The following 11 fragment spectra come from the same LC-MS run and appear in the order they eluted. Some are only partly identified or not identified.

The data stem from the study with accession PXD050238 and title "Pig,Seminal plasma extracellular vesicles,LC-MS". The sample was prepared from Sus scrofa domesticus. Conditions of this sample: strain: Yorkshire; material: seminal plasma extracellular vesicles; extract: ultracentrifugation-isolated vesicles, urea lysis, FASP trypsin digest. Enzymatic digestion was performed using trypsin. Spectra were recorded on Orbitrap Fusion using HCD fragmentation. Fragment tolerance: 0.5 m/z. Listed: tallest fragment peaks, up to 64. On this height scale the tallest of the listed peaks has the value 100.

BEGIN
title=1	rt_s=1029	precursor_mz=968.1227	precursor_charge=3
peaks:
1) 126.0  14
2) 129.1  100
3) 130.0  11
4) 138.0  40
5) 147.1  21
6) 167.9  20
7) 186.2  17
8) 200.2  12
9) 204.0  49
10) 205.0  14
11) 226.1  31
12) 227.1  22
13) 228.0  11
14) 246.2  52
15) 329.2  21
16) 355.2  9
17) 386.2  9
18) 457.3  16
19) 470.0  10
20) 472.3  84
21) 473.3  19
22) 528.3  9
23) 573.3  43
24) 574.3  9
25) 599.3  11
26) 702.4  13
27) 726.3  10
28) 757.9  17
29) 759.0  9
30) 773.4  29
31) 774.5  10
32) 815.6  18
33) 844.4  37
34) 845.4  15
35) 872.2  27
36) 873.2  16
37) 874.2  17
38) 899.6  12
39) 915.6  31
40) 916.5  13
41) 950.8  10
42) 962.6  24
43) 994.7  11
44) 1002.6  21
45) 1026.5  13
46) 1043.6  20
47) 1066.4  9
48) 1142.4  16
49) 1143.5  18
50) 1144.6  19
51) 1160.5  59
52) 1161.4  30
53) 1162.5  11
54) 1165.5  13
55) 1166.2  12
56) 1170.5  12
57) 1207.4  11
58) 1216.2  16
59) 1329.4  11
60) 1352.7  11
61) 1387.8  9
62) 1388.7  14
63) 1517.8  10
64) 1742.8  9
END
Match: KAEGAGTEEEGTPKEN[Deamidated]ETQAAAETPEVK
Probability: 98%
Runners-up: none
Precursor error: +3.4 ppm
Bonds covered: 20 of 27
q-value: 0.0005
Organism: Sus scrofa
Order taken from the database: G6-E10, G11-T12, P13-K14, P25-E26
Annotation:
y1-H2O 129.1
y1 147.1
b2 200.2
y2 246.2
b3 329.2
b4 386.2
b5 457.3
y4 472.3
y4 isotope 473.3
y5 573.3
y5 isotope 574.3
y6 702.4
b8-H2O 726.3
b15²⁺ 757.9
y7 773.4
y7 isotope 774.5
b16²⁺ 815.6
y8 844.4
y16²⁺ 872.2
y9 915.6
y9 isotope 916.5
b19²⁺ 994.7
b10 1002.6
y10-NH3 1026.5
y10 1043.6
b12-H2O 1142.4
b12-NH3 1143.5
y11 1144.6
b12 1160.5
b12 isotope 1161.4
b23²⁺ 1165.5
b24²⁺ 1216.2
b26²⁺ 1329.4
y27²⁺ 1387.8
y13 1388.7
y14 1517.8
y16 1742.8

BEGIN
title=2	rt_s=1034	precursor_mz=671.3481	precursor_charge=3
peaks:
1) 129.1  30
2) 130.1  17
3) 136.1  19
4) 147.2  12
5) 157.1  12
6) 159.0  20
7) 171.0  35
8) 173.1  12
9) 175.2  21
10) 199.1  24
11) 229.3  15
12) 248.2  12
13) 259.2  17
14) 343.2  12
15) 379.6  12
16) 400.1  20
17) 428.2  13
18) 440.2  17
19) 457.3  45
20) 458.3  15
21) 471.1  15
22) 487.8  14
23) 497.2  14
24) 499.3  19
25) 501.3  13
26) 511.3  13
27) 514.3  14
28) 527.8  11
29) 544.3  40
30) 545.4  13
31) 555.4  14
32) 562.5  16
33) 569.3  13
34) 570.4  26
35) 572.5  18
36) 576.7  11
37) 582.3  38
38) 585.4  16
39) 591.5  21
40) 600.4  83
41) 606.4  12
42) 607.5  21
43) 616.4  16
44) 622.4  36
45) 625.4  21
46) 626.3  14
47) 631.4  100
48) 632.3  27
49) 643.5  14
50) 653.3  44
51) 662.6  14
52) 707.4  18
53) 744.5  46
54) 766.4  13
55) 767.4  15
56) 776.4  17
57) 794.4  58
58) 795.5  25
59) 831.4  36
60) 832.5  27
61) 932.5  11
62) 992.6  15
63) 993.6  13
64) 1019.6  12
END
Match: RPPGPTTSPTSTSLSSPGQR with an M+1 precursor
Probability: 99%
Runners-up: none
Bonds covered: 11 of 19
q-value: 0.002
Order taken from the database: R1-T6, P9-T10, P17-Q19
Annotation:
a1 129.1
y1-H2O 157.1
y1 175.2
y4²⁺ 229.3
y3-NH3 343.2
y4-NH3 440.2
y4 457.3
y4 isotope 458.3
b10-H2O²⁺ 487.8
y5 544.3
y5 isotope 545.4
y12-H2O²⁺ 600.4
b6 606.4
b13-H2O²⁺ 625.4
y6 631.4
y6 isotope 632.3
b7 707.4
y7 744.5
a8 766.4
b8-H2O 776.4
b8 794.4
b8 isotope 795.5
y8 831.4
y9 932.5
b10 992.6
y10 1019.6

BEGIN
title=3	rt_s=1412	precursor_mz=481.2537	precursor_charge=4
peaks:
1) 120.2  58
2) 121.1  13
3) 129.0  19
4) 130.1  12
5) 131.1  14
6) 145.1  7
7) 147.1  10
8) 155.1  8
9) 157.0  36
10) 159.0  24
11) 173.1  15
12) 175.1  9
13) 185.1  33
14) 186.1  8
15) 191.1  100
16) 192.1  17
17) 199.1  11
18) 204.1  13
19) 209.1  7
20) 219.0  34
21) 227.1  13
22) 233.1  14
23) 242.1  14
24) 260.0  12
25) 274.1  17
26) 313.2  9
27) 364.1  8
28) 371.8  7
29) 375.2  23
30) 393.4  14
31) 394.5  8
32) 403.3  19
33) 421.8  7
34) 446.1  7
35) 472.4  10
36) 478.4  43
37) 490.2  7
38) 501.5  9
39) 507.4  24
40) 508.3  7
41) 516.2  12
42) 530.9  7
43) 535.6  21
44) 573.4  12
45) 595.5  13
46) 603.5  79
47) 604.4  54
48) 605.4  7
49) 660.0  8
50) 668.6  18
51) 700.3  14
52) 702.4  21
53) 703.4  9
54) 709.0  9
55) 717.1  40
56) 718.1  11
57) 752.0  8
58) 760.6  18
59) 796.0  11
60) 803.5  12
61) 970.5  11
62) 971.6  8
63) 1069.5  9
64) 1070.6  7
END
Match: AFLASPEHVNRPIN[Deamidated]GNGK
Probability: 90%
Runners-up: AFLASPEHVNRPINGN[Deamidated]GK (5%)
Positional isomers that this scan does not fully resolve.
Precursor error: +2.6 ppm
Bonds covered: 10 of 17
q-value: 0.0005
Order taken from the database: A1-F2, S5-P6, E7-H8, N10-R11, P12-N14, G15-N16
Annotation, taking the likeliest candidate:
Imm-F 120.2
y1-H2O 129.0
y1 147.1
a2 191.1
y2 204.1
b2 219.0
y4 375.2
b4 403.3
y12³⁺ 446.1
y13³⁺ or b13³⁺ 478.4
y14³⁺ 507.4
y15³⁺ 530.9
y12²⁺ 668.6
y7 700.3
b13²⁺ or y13²⁺ 717.1
y14²⁺ 760.6
y15²⁺ 796.0
y9 970.5
y9 isotope 971.6
y10 1069.5
y10 isotope 1070.6

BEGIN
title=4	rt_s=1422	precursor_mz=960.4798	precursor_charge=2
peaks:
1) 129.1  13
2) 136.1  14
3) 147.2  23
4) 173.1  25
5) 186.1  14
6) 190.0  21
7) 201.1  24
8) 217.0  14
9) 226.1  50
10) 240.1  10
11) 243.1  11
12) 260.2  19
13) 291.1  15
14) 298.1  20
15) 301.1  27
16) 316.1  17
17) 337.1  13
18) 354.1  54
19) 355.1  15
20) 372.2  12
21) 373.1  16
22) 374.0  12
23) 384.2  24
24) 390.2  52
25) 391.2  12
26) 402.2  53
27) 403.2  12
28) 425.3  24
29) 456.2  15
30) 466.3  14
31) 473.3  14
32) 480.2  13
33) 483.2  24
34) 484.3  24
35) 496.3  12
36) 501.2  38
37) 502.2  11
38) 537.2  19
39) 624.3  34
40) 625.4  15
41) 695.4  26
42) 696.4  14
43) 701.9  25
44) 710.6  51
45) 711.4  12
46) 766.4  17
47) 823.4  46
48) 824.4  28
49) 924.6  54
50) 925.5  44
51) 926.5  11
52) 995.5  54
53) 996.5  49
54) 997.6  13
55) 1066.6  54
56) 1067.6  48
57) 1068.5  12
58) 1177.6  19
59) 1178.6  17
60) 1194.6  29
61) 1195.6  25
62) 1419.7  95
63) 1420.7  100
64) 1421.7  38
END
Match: VTN[Deamidated]GQPQQAATGAASGGYIK
Probability: 95%
Runners-up: none
Precursor error: +3.4 ppm
Bonds covered: 16 of 19
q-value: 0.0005
Organism: Sus scrofa
Order taken from the database: V1-T2, P6-Q7, G17-Y18
Annotation:
y1-H2O 129.1
Imm-Y 136.1
y1 147.2
a2 173.1
b2 201.1
y2-NH3 243.1
y2 260.2
b3-H2O 298.1
b3 316.1
b4 373.1
a5 473.3
y4 480.2
b5-H2O 483.2
b5 501.2
b5 isotope 502.2
y5 537.2
y6 624.3
y6 isotope 625.4
y7 695.4
y7 isotope 696.4
y15²⁺ 710.6
y8 766.4
y9 823.4
y9 isotope 824.4
y10 924.6
y11 995.5
y12 1066.6
y13-NH3 1177.6
y13-NH3 isotope 1178.6
y13 1194.6
y13 isotope 1195.6
y15 1419.7
y15 isotope 1420.7

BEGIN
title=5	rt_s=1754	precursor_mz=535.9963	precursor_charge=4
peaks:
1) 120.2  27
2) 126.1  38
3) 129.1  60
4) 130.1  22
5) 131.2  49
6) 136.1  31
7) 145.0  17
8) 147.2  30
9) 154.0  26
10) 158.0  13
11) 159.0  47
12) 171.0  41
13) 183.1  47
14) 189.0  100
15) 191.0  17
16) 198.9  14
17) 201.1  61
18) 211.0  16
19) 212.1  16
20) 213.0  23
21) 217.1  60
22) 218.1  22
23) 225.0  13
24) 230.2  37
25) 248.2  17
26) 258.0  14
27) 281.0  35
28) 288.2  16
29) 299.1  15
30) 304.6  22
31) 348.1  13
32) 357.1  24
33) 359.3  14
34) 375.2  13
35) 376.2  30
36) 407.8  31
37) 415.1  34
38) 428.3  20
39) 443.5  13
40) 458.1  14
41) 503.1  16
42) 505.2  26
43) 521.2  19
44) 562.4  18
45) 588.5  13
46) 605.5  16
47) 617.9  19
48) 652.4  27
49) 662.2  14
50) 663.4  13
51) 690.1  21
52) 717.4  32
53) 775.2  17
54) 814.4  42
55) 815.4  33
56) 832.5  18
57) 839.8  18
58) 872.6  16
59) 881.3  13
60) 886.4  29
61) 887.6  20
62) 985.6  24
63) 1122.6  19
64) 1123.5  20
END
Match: SEASAFSN[Deamidated]SHHVAYFEASAK
Probability: 90%
Runners-up: none
Precursor error: +3.0 ppm
Bonds covered: 12 of 19
Organism: Sus scrofa
Order taken from the database: S1-E2, A3-S4, A5-F6, S7-H10, A17-S18
Annotation:
Imm-F 120.2
y1-H2O 129.1
Imm-Y 136.1
y1 147.2
a2 189.0
b2 217.1
y2 218.1
b4-H2O 357.1
b4 375.2
y4 376.2
b5-H2O 428.3
y5 505.2
y6 652.4
y14²⁺ 775.2
y7 815.4
y8 886.4
y8 isotope 887.6
y9 985.6
y10 1122.6

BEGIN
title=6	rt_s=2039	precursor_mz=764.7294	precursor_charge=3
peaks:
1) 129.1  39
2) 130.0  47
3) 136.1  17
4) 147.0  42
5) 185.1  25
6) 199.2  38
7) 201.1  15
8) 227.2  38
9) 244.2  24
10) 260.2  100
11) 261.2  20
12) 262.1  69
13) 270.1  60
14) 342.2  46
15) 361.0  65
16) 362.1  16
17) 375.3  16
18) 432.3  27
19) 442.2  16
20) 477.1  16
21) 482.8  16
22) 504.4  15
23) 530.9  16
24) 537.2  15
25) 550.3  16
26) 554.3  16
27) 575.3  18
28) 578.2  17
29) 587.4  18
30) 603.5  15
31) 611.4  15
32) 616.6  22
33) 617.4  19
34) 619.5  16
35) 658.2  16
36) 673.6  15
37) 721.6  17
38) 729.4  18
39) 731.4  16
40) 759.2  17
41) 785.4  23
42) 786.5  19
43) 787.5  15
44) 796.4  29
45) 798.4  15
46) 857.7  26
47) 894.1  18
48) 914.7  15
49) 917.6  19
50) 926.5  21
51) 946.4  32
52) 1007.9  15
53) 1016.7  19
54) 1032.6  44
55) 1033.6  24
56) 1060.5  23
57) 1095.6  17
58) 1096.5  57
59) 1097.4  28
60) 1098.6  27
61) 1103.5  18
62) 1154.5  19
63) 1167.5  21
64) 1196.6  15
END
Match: LLDVHSSNTQHLDQQSLDLK with an M+1 precursor
Probability: 95%
Runners-up: none
Bonds covered: 9 of 19
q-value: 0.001
Order taken from the database: V4-H5, S6-Q10, H11-L12, D13-Q15, S16-L17
Annotation:
y1-H2O 129.1
y1 147.0
a2 199.2
b2 227.2
y2 260.2
b3 342.2
y3 375.3
a5 550.3
y5 575.3
b5 578.2
b12²⁺ 673.6
y8 946.4
b18²⁺ 1016.7
b10 1095.6
y10 1196.6

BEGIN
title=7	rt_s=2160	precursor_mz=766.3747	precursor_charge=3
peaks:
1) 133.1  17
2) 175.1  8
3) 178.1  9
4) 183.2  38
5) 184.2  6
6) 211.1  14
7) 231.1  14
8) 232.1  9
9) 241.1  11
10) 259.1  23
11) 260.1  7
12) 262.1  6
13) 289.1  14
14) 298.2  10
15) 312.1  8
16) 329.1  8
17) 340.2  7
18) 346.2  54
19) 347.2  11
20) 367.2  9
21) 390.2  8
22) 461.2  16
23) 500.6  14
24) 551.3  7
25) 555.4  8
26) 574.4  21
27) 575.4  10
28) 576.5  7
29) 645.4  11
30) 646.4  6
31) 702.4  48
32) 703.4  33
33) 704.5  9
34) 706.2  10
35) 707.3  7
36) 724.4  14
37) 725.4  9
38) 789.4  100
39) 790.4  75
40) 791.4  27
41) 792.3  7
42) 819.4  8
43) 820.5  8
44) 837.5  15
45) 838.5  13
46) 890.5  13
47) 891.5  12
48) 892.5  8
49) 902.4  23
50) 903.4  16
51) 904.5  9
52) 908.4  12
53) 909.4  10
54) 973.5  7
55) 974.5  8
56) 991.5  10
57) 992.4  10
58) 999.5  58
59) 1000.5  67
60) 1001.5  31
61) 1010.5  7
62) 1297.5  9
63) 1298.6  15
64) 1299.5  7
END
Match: EEVTQHIATC[Carbamidomethyl]QPLSGALDNGR with an M+1 precursor
Probability: 99%
Runners-up: none
Bonds covered: 14 of 20
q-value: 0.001
Order taken from the database: V3-H6, T9-Q11
Annotation:
y1 175.1
a2 or y4²⁺ 231.1
y2 232.1
b2-H2O 241.1
b2 259.1
y3-NH3 329.1
b3-H2O 340.2
y3 346.2
y4 461.2
y10²⁺ 500.6
y11-H2O²⁺ 555.4
y5 574.4
y5 isotope 575.4
y6 645.4
y6 isotope 646.4
y7 702.4
b6-H2O 706.2
b6 724.4
y8 789.4
b7-H2O 819.4
b7-NH3 820.5
b7 837.5
b8-H2O 890.5
y9 902.4
y9 isotope 903.4
b8 908.4
b9-H2O 991.5
b9-NH3 992.4
y10 999.5
y19-H2O²⁺ 1010.5
b11 1297.5

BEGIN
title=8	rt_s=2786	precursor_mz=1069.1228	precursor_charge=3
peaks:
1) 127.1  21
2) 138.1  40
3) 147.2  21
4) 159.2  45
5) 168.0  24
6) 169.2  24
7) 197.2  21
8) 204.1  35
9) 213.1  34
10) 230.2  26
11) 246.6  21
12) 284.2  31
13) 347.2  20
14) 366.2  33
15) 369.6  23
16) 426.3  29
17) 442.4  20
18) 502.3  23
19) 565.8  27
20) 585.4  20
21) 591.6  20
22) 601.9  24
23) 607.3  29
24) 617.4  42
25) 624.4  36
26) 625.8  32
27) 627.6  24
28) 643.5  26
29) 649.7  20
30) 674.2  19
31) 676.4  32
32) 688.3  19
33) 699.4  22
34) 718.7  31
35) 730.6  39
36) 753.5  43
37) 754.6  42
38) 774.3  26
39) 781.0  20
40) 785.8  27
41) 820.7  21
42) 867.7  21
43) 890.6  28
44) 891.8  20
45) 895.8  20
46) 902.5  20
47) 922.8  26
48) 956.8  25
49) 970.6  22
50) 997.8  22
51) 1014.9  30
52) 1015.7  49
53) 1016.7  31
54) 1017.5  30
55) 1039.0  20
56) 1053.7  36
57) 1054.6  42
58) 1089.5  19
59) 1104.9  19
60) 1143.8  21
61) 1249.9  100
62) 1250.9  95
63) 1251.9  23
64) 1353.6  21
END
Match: GFC[Carbamidomethyl]HDLN[Deamidated]GIQGGNNPDAWPVYHEGC[Carbamidomethyl]MEK with an M+2 precursor
Probability: 85%
Runners-up: none
Bonds covered: 13 of 27
Order taken from the database: G1-H4, N7-G8, G11-A17, P19-V20, G24-E27
Annotation:
y1 147.2
Imm-W 159.2
b4 502.3
b5 617.4
y5 624.4
y11²⁺ 718.7
b6 730.6
y6 753.5
y7 890.6
y7 isotope 891.8
b8 902.5
b9 1015.7
b9 isotope 1016.7
y8 1053.7
b10 1143.8
y10 1249.9
y10 isotope 1250.9

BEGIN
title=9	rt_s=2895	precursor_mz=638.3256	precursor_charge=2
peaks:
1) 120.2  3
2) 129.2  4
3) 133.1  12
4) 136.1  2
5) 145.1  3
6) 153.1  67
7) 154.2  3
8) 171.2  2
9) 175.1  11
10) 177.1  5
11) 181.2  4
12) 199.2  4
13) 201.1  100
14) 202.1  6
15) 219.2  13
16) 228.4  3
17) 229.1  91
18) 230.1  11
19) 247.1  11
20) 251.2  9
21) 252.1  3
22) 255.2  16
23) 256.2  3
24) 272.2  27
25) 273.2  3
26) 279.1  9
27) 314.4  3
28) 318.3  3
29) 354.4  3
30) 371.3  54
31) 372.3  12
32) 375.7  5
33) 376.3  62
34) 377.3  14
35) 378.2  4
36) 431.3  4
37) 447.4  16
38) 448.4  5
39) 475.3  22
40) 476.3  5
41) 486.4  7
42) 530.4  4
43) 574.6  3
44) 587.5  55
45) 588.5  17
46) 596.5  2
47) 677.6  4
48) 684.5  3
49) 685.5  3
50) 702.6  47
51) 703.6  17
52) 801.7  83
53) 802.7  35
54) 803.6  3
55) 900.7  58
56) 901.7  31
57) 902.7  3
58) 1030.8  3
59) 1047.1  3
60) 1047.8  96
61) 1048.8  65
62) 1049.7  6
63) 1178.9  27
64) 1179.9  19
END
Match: PMFVVN[Deamidated]TN[Deamidated]VPR
Probability: 98%
Runners-up: none
Precursor error: +2.9 ppm
Bonds covered: 10 of 10
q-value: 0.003
Order taken from the database: none
Annotation:
Imm-F 120.2
y1 175.1
a2 201.1
b2 229.1
y2-NH3 255.2
y2 272.2
y3-NH3 354.4
y3 371.3
y3 isotope 372.3
b3 376.3
b3 isotope 377.3
a4 447.4
b4 475.3
b4 isotope 476.3
y4 486.4
b5 574.6
y5 587.5
y5 isotope 588.5
y6-H2O 684.5
y6 702.6
y6 isotope 703.6
y7 801.7
y7 isotope 802.7
y8 900.7
y8 isotope 901.7
y9 1047.8
y9 isotope 1048.8
y10 1178.9
y10 isotope 1179.9

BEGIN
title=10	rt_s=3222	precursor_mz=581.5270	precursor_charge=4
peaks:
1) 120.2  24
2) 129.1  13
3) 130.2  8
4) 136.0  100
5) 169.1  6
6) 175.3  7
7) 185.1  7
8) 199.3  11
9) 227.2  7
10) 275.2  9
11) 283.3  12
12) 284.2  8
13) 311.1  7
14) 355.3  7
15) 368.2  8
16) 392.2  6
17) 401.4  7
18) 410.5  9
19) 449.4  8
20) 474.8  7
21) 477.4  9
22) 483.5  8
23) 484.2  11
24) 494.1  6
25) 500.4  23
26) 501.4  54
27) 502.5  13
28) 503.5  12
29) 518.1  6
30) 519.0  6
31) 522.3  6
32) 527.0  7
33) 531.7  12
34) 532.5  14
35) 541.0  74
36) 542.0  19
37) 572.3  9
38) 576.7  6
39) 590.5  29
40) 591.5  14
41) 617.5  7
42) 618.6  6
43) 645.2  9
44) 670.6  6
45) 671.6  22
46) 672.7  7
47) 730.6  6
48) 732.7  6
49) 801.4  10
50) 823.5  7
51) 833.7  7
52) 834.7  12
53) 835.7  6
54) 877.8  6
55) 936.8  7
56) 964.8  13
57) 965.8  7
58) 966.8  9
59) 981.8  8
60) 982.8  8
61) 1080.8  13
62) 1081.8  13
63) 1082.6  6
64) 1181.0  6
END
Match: DSHHPASSFN[Deamidated]VYFYGIPQGAK
Probability: 60%
Runners-up: DSHHPASSFNVYFYGIPQ[Deamidated]GAK (35%)
Positional isomers that this scan does not fully resolve.
Annotation, taking the likeliest candidate:
Imm-F 120.2
Imm-Y 136.0
a2 175.3
y3 275.2
b8²⁺ 410.5
b4 477.4
y5-NH3 483.5
b9²⁺ 484.2
y5 500.4
b10-H2O²⁺ 532.5
b10²⁺ 541.0
y10²⁺ 572.3
b6 645.2
b8-H2O 801.4
y8 833.7
b9 966.8

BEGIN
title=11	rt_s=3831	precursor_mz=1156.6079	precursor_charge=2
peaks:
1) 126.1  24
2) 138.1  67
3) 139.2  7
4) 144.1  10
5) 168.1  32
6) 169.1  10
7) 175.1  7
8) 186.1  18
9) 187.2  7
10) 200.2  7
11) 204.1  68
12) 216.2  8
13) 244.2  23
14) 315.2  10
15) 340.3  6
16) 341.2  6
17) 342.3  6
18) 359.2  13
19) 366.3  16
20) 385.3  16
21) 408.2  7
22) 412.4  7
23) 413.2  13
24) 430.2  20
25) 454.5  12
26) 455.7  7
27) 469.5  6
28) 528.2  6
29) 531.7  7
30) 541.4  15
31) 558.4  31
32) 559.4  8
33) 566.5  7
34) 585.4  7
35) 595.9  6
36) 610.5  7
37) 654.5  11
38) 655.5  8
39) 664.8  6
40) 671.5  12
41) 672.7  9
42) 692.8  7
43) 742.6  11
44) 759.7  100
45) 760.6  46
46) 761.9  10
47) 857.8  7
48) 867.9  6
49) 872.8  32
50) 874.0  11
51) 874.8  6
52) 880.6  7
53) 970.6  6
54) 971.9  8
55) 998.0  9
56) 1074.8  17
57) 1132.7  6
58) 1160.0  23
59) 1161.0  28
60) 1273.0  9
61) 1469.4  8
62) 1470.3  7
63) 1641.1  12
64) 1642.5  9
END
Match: NEDAQIN[Deamidated]GPVISTVIPNYPIR with an M+1 precursor
Probability: 90%
Runners-up: none
Bonds covered: 12 of 20
Order taken from the database: N1-E2, N7-V10, S12-T13, P16-Y18, P19-I20
Annotation:
y1 175.1
a2 216.2
b2 244.2
b3-H2O 341.2
b3 359.2
y3 385.3
b4-H2O 412.4
b4-NH3 413.2
b4 430.2
b5-NH3 541.4
b5 558.4
b5 isotope 559.4
b6-NH3 654.5
b6 671.5
y6-NH3 742.6
y6 759.7
y6 isotope 760.6
y7 872.8
y8 971.9
y10 1160.0
y11 1273.0
y15 1641.1